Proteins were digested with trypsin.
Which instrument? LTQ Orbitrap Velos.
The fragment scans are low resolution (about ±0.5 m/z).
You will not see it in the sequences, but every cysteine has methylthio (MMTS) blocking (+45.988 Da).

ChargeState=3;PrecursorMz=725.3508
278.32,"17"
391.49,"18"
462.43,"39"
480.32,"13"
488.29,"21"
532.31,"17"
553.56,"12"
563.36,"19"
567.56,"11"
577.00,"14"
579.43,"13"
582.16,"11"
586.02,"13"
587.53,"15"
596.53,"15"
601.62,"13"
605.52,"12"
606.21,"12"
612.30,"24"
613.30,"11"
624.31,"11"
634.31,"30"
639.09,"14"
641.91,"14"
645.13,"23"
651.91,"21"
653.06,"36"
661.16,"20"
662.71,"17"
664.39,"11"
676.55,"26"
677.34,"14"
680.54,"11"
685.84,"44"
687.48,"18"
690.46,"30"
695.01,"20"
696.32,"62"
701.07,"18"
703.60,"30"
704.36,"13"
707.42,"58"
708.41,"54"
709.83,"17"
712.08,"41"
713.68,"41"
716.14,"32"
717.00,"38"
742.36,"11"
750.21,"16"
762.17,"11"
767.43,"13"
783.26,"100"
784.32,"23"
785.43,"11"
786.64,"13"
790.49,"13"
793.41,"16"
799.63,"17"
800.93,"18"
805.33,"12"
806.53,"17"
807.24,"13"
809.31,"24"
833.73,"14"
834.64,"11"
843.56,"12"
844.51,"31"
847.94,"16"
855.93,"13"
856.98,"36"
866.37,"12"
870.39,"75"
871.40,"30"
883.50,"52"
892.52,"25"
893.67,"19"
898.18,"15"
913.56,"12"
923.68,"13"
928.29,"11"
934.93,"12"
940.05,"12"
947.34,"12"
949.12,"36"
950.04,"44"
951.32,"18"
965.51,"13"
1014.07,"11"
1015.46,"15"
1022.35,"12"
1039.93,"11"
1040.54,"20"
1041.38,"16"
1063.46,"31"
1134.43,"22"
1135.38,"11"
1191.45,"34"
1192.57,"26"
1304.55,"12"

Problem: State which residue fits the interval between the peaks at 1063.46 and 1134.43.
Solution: The step is 70.97; alanine (A) has residue mass 71.04 and matches it.

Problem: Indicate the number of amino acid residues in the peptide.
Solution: 20 amino acid residues.

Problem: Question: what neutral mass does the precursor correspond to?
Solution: 2173.031 Da, i.e. (m/z − 1.00728) × 3.

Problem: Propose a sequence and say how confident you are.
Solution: FDVSQLMELAGLSCATAIMK
How sure: confident, 99%

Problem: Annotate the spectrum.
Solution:
462.43	y4
563.36	y5
634.31	y6
783.26	y7
870.39	y8
1040.54	y10
799.63	y15++
1014.07	y19++
690.46	b6
1063.46	b9
1134.43	b10
1191.45	b11
596.53	b11++
1304.55	b12
653.06	b12++
696.32	b13++
806.53	b15++
856.98	b16++
892.52	b17++
949.12	b18++
883.50	b17-H2O++
784.32	y7 isotope
871.40	y8 isotope
1041.38	y10 isotope
1135.38	b10 isotope
1192.57	b11 isotope

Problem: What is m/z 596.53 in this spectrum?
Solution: The ion b11++ accounts for m/z 596.53: the first 11 residues (FDVSQLMELAG), charge 2+.

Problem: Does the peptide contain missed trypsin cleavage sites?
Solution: None were missed.